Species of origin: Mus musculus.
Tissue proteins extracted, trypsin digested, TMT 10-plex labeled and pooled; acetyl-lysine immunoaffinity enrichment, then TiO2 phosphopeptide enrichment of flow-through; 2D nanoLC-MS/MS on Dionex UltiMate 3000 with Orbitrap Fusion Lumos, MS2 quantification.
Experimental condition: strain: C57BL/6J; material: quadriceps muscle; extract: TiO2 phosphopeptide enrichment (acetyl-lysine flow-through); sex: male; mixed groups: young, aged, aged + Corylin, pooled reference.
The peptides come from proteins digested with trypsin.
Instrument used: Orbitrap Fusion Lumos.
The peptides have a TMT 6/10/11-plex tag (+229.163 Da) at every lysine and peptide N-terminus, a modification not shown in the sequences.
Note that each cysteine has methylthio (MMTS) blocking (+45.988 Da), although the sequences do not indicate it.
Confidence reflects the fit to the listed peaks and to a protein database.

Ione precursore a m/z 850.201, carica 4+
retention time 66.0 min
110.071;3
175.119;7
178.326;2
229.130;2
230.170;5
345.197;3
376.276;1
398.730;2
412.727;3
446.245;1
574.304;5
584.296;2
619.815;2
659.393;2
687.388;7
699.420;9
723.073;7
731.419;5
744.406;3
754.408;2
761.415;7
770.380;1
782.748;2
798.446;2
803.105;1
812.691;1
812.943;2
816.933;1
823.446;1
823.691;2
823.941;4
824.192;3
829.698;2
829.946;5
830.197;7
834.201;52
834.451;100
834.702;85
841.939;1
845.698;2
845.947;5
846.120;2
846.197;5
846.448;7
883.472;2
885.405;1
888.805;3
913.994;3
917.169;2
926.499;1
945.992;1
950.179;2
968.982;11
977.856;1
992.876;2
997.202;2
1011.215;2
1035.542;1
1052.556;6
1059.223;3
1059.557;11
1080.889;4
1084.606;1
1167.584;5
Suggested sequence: DTQLHLDDALRGQEDLKEQLAM(ox)VER
Assignment confidence: 0.99
Not ruled out: -
Molecular formula: C138[13C]8H243N39[15N]2O49S; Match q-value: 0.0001; Stretches of unproven order: L6-D7, L10-R11, G12-D15, L16-K17, M22-E24
Peak identities: 834.45 precursor-CH4SO^4 13C, 834.70 precursor-CH4SO^4 13C2, 834.20 precursor-CH4SO^4, 968.98 b15^2, 699.42 y10-CH4SO^2, 175.12 y1, 846.45 precursor-NH3^4 13C2, 687.39 b4, 1052.56 b7, 846.20 precursor-NH3^4 13C, 1167.58 b8, 230.17 intact tag, 574.30 b3, 845.95 precursor-NH3^4, 731.42 y10^2, 744.41 y17^3, 345.20 b1, 888.81 b19^3, 110.07 immonium H, 412.73 b5^2, 913.99 y14-CH4SO^2, 950.18 b21^3, 782.75 y18^3, 584.30 b8^2, 845.70 precursor-H2O^4, 846.12 b18^3, 754.41 b11^2, 798.45 y7-CH4SO, 619.82 b9^2, 659.39 a4, 926.50 b20^3, 803.11 b17^3, 945.99 y14^2, 446.25 b2